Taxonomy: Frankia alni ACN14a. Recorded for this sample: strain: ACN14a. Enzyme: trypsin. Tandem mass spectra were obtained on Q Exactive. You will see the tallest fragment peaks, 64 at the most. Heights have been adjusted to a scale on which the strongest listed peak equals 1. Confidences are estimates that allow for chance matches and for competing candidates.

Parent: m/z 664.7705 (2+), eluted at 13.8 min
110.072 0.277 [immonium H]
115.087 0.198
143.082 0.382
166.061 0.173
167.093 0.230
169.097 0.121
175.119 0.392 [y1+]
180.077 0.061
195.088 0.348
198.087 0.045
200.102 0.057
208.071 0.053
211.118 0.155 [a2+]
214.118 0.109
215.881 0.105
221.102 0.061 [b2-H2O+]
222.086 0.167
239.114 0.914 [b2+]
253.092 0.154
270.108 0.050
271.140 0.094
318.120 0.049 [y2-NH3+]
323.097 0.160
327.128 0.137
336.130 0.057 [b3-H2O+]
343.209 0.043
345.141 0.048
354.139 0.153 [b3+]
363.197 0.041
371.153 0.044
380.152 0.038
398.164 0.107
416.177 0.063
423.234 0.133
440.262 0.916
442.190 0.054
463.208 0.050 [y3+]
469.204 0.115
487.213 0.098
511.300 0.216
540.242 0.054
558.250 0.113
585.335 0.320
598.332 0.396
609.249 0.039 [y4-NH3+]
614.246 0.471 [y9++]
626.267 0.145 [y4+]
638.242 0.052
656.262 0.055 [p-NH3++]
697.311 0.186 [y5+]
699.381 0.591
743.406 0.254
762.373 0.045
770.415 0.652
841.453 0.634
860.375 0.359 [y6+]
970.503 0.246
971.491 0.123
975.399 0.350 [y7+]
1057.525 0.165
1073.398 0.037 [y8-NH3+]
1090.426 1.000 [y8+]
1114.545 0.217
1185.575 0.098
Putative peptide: THDDYAYQC(cam)R (confidence 0.99)
Chemical formula: C55H77N17O20S; Share of listed intensity explained: 36%; Bond coverage: 8 of 9; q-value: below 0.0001; From protein: (2,3-dihydroxybenzoyl)adenylate synthase (2, 3-dihydroxybenzoate-AMP ligase Dihydroxybenzoic acid-activating enzyme) (FRAAL4648, Q0RGU6); Protein positions: 204-213; Protein's organism: Frankia alni; Neutral mass: 1327.526 Da; Order not shown by the fragments: Q8-C9
Apparently also in the isolation window: AAAGSEAATSAPPAR, 2+, precursor 664.33. Ions: b2+ (143.082), b3+ (214.118), b4+ (271.140), y3+ (343.209), y4+ (440.262), b6+ (487.213), y5+ (511.300), b7+ (558.250), y6+ (598.332), y7+ (699.381), y8+ (770.415), y9+ (841.453), y11+ (1057.525), y12+ (1114.545)